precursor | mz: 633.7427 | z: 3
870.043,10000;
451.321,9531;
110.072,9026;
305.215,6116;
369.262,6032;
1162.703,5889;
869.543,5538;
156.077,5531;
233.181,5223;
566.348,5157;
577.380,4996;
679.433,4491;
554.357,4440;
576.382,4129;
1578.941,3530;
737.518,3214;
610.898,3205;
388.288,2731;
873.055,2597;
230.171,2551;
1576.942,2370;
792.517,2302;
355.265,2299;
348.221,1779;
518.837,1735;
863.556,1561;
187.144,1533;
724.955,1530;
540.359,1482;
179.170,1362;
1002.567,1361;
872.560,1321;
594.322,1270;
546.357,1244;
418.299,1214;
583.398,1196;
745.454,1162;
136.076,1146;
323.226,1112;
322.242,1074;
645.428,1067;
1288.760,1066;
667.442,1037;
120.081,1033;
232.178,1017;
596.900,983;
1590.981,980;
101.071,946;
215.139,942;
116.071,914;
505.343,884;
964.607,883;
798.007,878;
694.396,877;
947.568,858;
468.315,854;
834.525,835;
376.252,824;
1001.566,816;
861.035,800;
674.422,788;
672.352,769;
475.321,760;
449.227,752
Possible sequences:
* (tmtpro)-IK(tmtpro)EAGLIDK(tmtpro) - strong, 85%
* (tmtpro)-IK(tmtpro)EGALIDK(tmtpro) - very weak, 15%
Mods: a TMTpro tag on the N-terminus, a TMTpro tag on K2 and a TMTpro tag on K9 | Molecular formula: C68[13C]21H154N14[15N]6O23 | Monoisotopic mass: 1898.2022 Da | Precursor mass error: +2.1 ppm | Share of listed intensity explained: 25% | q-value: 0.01 | Source protein: Histone acetyltransferase KAT2B (KAT2B, Q92831)
Interpreted peaks (top candidate): 305.215 intact tag; 418.299 b1+; 451.321 y1+; 554.357 b5++; 566.348 y2+; 610.898 b6++; 667.442 b7++; 679.433 y3+; 724.955 b8++; 792.517 y4+

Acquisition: The analysed material came from Homo sapiens. The sample: material: cells; health: childhood B cell precursor acute lymphoblastic leukemia; extract: soluble protein after heat treatment; fraction: 55. Digested with trypsin. Instrument and fragmentation method: Q Exactive HF, HCD.